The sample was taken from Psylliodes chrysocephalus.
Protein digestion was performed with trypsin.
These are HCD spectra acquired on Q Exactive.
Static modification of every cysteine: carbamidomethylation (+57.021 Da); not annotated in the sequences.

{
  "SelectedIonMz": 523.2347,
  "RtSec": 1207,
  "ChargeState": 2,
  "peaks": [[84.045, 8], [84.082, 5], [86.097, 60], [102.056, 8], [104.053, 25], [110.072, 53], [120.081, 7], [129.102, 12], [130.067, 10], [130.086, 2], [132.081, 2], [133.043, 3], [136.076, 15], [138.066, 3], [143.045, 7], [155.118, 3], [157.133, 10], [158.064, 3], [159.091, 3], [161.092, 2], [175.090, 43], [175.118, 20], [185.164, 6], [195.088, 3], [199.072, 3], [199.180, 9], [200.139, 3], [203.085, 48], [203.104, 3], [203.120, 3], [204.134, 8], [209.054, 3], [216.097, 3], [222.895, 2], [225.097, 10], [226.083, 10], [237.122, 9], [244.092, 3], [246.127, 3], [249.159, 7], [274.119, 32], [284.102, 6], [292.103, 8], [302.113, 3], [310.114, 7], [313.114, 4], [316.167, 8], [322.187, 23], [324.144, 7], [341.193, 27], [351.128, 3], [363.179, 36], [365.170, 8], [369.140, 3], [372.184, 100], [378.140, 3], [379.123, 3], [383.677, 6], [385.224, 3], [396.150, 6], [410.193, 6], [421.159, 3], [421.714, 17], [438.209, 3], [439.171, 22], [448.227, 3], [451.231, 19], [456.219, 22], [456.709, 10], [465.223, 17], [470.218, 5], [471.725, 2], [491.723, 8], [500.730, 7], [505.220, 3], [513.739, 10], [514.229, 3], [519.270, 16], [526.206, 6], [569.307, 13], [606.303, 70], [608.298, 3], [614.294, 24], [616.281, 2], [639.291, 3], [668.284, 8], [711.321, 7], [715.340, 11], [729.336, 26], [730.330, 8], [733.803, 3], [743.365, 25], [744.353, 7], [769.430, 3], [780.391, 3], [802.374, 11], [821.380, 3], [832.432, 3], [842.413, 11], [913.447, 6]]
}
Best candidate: ENSTYEFR
Confidence in the match: 90%
Calculated mass: 1044.4512 Da
Share of listed intensity explained: 15%
Cleavages seen: 6 of 7
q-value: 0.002
Protein: non-specific serine/threonine protein kinase (PSYICH_LOCUS4557, A0A9P0CR31)
Protein positions: 2233-2240
Order taken from the database: E1-N2
Interpreted peaks: 614.29 is y4, 322.19 is y2, 175.12 is y1, 451.23 is y3, 136.08 is Imm-Y, 715.34 is y5, 802.37 is y6, 226.08 is b2-H2O, 102.06 is a1, 84.05 is Imm-E-H2O, 120.08 is Imm-F, 313.11 is b3-H2O, 514.23 is p-H2O++, 216.10 is a2, 244.09 is b2